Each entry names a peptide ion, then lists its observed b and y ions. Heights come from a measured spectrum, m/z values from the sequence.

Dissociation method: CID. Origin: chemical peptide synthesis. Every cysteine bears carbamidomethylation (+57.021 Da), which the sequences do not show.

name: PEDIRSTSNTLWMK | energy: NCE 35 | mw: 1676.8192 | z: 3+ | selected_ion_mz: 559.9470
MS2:
227.1026 10 (b2)
278.1533 7 (y2)
289.1620 1 (y4^2)
306.1610 2 (b5^2)
339.6858 1 (y5^2)
342.1296 26 (b3)
349.6770 1 (b6^2)
400.2009 3 (b7^2)
440.2233 1 (y7^2)
443.7169 3 (b8^2)
455.2137 2 (b4)
464.2326 7 (y3)
490.7471 1 (y8^2)
500.7383 5 (b9^2)
534.2631 4 (y9^2)
551.2622 36 (b10^2)
577.3167 4 (y4)
607.8042 7 (b11^2)
611.3148 2 (b5)
612.3137 4 (y10^2)
668.8557 95 (y11^2)
678.3643 7 (y5)
698.3468 1 (b6)
700.8439 10 (b12^2)
726.3692 100 (y12^2)
766.3641 7 (b13^2)
790.8905 71 (y13^2)
792.4073 22 (y6)
799.3945 1 (b7)
879.4393 3 (y7)
886.4265 2 (b8)
980.4870 1 (y8)
1000.4694 1 (b9)
1067.5190 1 (y9)
1101.5171 1 (b10)
1214.6012 5 (b11)
1400.6804 1 (b12)

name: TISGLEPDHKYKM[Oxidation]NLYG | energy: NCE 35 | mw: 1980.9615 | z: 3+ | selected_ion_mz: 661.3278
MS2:
215.1390 2 (b2)
239.1026 1 (y2)
302.1711 1 (b3)
352.1867 1 (y3)
359.1925 1 (b4)
371.1836 1 (y6^2)
466.2296 1 (y4)
472.2766 1 (b5)
516.7628 1 (y8^2)
539.7800 1 (b10^2)
585.2922 2 (y9^2)
601.3192 1 (b6)
613.2650 1 (y5)
621.3117 1 (b11^2)
642.8057 1 (y10^2)
685.3591 1 (b12^2)
691.3321 4 (y11^2)
698.3719 1 (b7)
741.3600 1 (y6)
755.8534 2 (y12^2)
812.3954 2 (y13^2)
813.3989 1 (b8)
840.9061 7 (y14^2)
872.4404 3 (b15^2)
884.4222 100 (y15^2)
904.4233 1 (y7)
940.9642 1 (y16^2)
950.4578 1 (b9)
953.9720 1 (b16^2)
1032.5183 1 (y8)
1078.5527 1 (b10)
1169.5771 1 (y9)
1369.7111 1 (b12)
1381.6569 1 (y11)

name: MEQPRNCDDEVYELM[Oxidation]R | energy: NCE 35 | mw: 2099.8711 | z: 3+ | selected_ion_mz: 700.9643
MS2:
261.0904 8 (b2)
322.1544 5 (y2)
364.1758 6 (y5^2)
389.1489 10 (b3)
413.7100 4 (y6^2)
435.2384 16 (y3)
458.6918 2 (b7^2)
478.2313 1 (y7^2)
486.2017 1 (b4)
516.2053 5 (b8^2)
535.7448 1 (y8^2)
564.2810 32 (y4)
573.7188 9 (b9^2)
593.2582 1 (y9^2)
638.2401 44 (b10^2)
642.3028 3 (b5)
687.7743 79 (b11^2)
727.3444 100 (y5)
730.2950 2 (y11^2)
756.3458 2 (b6)
769.3060 18 (b12^2)
808.3456 3 (y12^2)
826.4128 22 (y6)
833.8272 13 (b13^2)
856.8720 90 (y13^2)
890.3693 10 (b14^2)
916.3764 1 (b7)
920.9012 44 (y14^2)
955.4553 6 (y7)
963.8870 8 (b15^2)
985.4225 14 (y15^2)
1031.4033 2 (b8)
1070.4823 5 (y8)
1146.4303 2 (b9)
1185.5093 1 (y9)
1275.4729 3 (b10)
1345.5399 1 (y10)
1374.5413 3 (b11)

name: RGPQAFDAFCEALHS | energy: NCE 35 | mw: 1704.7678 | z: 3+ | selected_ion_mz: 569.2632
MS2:
214.1186 1 (y4^2)
214.1299 1 (b2)
220.1242 1 (b4^2)
243.1088 15 (y2)
255.6428 3 (b5^2)
278.6399 1 (y5^2)
311.1826 1 (b3)
329.1770 9 (b6^2)
356.1928 9 (y3)
358.6552 13 (y6^2)
386.6905 9 (b7^2)
422.2090 35 (b8^2)
427.2299 19 (y4)
432.1895 25 (y7^2)
439.2412 12 (b4)
467.7080 10 (y8^2)
495.7432 73 (b9^2)
510.2783 17 (b5)
525.2215 12 (y9^2)
556.2725 27 (y5)
575.7585 6 (b10^2)
598.7557 2 (y10^2)
634.2742 3 (y11^2)
640.2798 30 (b11^2)
657.3467 7 (b6)
675.7984 29 (b12^2)
698.3035 5 (y12^2)
716.3032 47 (y6)
732.3405 63 (b13^2)
746.8299 2 (y13^2)
772.3737 11 (b7)
775.3406 1 (y14^2)
800.8699 100 (b14^2)
843.4108 20 (b8)
863.3716 19 (y7)
934.4088 9 (y8)
990.4792 6 (b9)
1049.4357 4 (y9)
1150.5099 1 (b10)
1196.5040 1 (y10)
1267.5413 1 (y11)

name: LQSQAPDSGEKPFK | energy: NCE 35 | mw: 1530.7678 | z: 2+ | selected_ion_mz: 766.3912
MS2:
242.1499 6 (b2)
294.1812 3 (y2)
329.1819 3 (b3)
391.2340 16 (y3)
454.2296 1 (y8^2)
457.2405 3 (b4)
502.7560 3 (y9^2)
519.3289 10 (y4)
528.2776 15 (b5)
538.2745 4 (y10^2)
571.2778 1 (b11^2)
602.3038 2 (y11^2)
619.8042 2 (b12^2)
625.3304 1 (b6)
645.8199 48 (y12^2)
648.3715 1 (y5)
693.3384 2 (b13^2)
705.3930 6 (y6)
709.8492 6 (y13^2)
740.3574 11 (b7)
792.4250 31 (y7)
827.3893 1 (b8)
884.4108 1 (b9)
907.4520 4 (y8)
1004.5048 100 (y9)
1013.4534 7 (b10)
1075.5419 30 (y10)
1141.5483 9 (b11)
1203.6005 5 (y11)
1238.6012 1 (b12)
1290.6324 30 (y12)
1385.6696 2 (b13)
1418.6910 1 (y13)

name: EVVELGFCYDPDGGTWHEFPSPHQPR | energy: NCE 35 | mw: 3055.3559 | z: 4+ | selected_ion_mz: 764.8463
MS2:
229.1183 8 (b2)
241.1295 1 (y6^3)
269.1483 1 (y4^2)
272.1717 2 (y2)
317.6746 3 (y5^2)
322.5032 1 (y8^3)
328.1867 4 (b3)
400.2303 2 (y3)
409.7170 6 (y7^2)
411.2037 2 (y10^3)
457.2293 8 (b4)
473.2302 2 (y11^3)
483.2512 12 (y8^2)
544.9271 13 (y14^3)
547.7725 2 (y9^2)
570.3134 21 (b5)
583.2693 1 (y15^3)
615.6203 76 (y16^3)
627.3348 10 (b6)
634.3420 7 (y5)
653.9626 31 (y17^3)
708.3170 65 (y18^3)
721.3740 10 (y6)
759.8655 1 (y12^2)
774.4033 4 (b7)
788.3762 4 (y13^2)
810.6834 100 (y20^3)
816.8870 14 (y14^2)
818.4268 19 (y7)
874.4004 5 (y15^2)
886.3849 2 (b23^3)
910.3994 30 (y23^3)
922.9268 90 (y16^2)
929.0711 2 (b24^3)
934.4339 8 (b8)
961.4220 3 (b25^3)
965.4952 3 (y8)
980.4402 48 (y17^2)
981.9200 16 (b17^2)
1046.4413 5 (b18^2)
1061.9719 7 (y18^2)
1094.5377 3 (y9)
1097.4972 4 (b9)
1119.9755 1 (b19^2)
1141.9873 9 (y19^2)
1212.5242 8 (b10)
1215.5215 2 (y20^2)
1231.5967 1 (y10)
1365.0955 1 (y23^2)
1424.6039 1 (b12)
1481.6254 1 (b13)

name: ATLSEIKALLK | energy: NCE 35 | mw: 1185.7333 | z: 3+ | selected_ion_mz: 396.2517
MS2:
147.1128 1 (y1)
173.0921 8 (b2)
187.1441 1 (y3^2)
260.1969 1 (y2)
286.1761 1 (b3)
286.7101 1 (y5^2)
343.2522 17 (y6^2)
372.2185 1 (b7^2)
373.2082 1 (b4)
373.2809 1 (y3)
407.7371 1 (b8^2)
407.7735 1 (y7^2)
444.3181 1 (y4)
451.2895 10 (y8^2)
464.2791 1 (b9^2)
502.2508 1 (b5)
507.8315 100 (y9^2)
520.8212 1 (b10^2)
558.3553 10 (y10^2)
572.4130 1 (y5)
615.3348 1 (b6)
685.4971 1 (y6)
743.4298 1 (b7)
814.4669 1 (b8)
814.5397 1 (y7)
901.5717 1 (y8)
927.5510 1 (b9)

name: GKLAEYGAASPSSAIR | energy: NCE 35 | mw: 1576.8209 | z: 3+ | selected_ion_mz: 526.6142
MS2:
150.1075 1 (b3^2)
175.1190 2 (y1)
180.1237 1 (y3^2)
186.1237 6 (b2)
223.6397 1 (y4^2)
250.1474 1 (b5^2)
267.1557 1 (y5^2)
288.2030 2 (y2)
299.2078 2 (b3)
315.6821 73 (y6^2)
331.6790 1 (b6^2)
359.1981 28 (y7^2)
359.2401 28 (y3)
360.1898 9 (b7^2)
370.2449 3 (b4)
394.7167 3 (y8^2)
395.7083 7 (b8^2)
430.2352 2 (y9^2)
446.2722 8 (y4)
458.7460 3 (y10^2)
474.7429 62 (b10^2)
499.2875 8 (b5)
523.2693 1 (b11^2)
533.3042 15 (y5)
540.2776 2 (y11^2)
566.7853 5 (b12^2)
630.3569 100 (y6)
640.3175 2 (y13^2)
645.8199 3 (b14^2)
662.3508 4 (b6)
696.8595 2 (y14^2)
702.3619 4 (b15^2)
717.3890 24 (y7)
719.3723 5 (b7)
788.4261 5 (y8)
790.4094 14 (b8)
859.4632 1 (y9)
861.4465 16 (b9)
916.4847 1 (y10)
948.4785 26 (b10)
1045.5312 1 (b11)
1079.5480 1 (y11)
1132.5634 1 (b12)
1219.5953 1 (b13)

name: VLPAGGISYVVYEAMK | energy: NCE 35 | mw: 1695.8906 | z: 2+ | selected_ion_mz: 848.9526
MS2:
278.1533 1 (y2)
310.2125 1 (b3)
349.1904 1 (y3)
381.2496 1 (b4)
438.2711 1 (b5)
478.2330 1 (y4)
495.2926 1 (b6)
545.2679 1 (y9^2)
601.8099 1 (y10^2)
608.3766 3 (b7)
641.2963 2 (y5)
658.8314 1 (y12^2)
695.4086 1 (b8)
740.3647 2 (y6)
742.8763 100 (y14^2)
799.4183 2 (y15^2)
839.4332 2 (y7)
858.4720 1 (b9)
957.5404 1 (b10)
1002.4965 3 (y8)
1056.6088 1 (b11)
1089.5286 9 (y9)
1202.6125 1 (y10)
1219.6721 1 (b12)
1259.6340 2 (y11)
1316.6555 4 (y12)
1348.7147 1 (b13)
1387.6926 1 (y13)
1419.7518 1 (b14)
1484.7454 3 (y14)
1550.7924 1 (b15)
1597.8295 1 (y15)

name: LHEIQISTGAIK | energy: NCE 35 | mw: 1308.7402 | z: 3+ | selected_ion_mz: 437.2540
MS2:
147.1128 2 (y1)
166.1206 1 (y3^2)
194.6314 1 (y4^2)
245.1552 3 (y5^2)
251.1503 3 (b2)
260.1969 3 (y2)
288.6712 23 (y6^2)
311.1714 85 (b5^2)
331.2340 2 (y3)
345.2133 38 (y7^2)
367.7134 75 (b6^2)
380.1928 2 (b3)
388.2554 29 (y4)
409.2425 6 (y8^2)
411.2294 55 (b7^2)
461.7533 7 (b8^2)
489.3031 39 (y5)
490.2640 13 (b9^2)
493.2769 12 (b4)
525.7825 3 (b10^2)
530.3058 1 (y10^2)
576.3351 100 (y6)
598.8353 1 (y11^2)
621.3355 64 (b5)
689.4192 49 (y7)
734.4196 15 (b6)
817.4778 1 (y8)
821.4516 1 (b7)
922.4993 1 (b8)
1050.5579 1 (b10)

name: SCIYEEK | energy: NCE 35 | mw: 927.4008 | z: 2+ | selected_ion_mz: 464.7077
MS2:
147.1128 1 (y1)
248.0699 41 (b2)
276.1554 10 (y2)
284.6343 1 (y4^2)
341.1763 1 (y5^2)
361.1540 14 (b3)
405.1980 7 (y3)
421.1917 9 (y6^2)
524.2173 3 (b4)
568.2613 52 (y4)
653.2599 6 (b5)
681.3454 100 (y5)
782.3026 2 (b6)
841.3760 1 (y6)

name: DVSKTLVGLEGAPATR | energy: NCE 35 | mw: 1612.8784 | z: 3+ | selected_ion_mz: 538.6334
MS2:
174.1055 1 (y3^2)
175.1190 2 (y1)
215.1026 10 (b2)
222.6319 14 (y4^2)
258.1505 3 (y5^2)
266.1423 1 (b5^2)
276.1666 2 (y2)
286.6612 1 (y6^2)
302.1347 1 (b3)
347.2037 5 (y3)
351.1825 8 (y7^2)
372.2185 1 (b7^2)
407.7245 5 (y8^2)
430.2296 4 (b4)
444.2565 93 (y4)
457.2713 25 (b9^2)
485.7694 7 (y10^2)
515.2936 12 (y5)
521.7926 51 (b10^2)
531.2773 2 (b5)
550.3033 25 (b11^2)
572.3151 87 (y6)
585.8219 100 (b12^2)
592.8353 1 (y12^2)
634.3483 2 (b13^2)
644.3614 7 (b6)
669.8668 6 (b14^2)
700.3988 41 (y14^2)
701.3577 25 (y7)
720.3907 3 (b15^2)
743.4298 20 (b7)
749.9330 4 (y15^2)
800.4512 10 (b8)
814.4418 1 (y8)
871.4632 1 (y9)
913.5353 10 (b9)
970.5316 1 (y10)
1042.5779 2 (b10)
1083.6157 1 (y11)
1099.5994 1 (b11)
1170.6365 4 (b12)
1267.6892 1 (b13)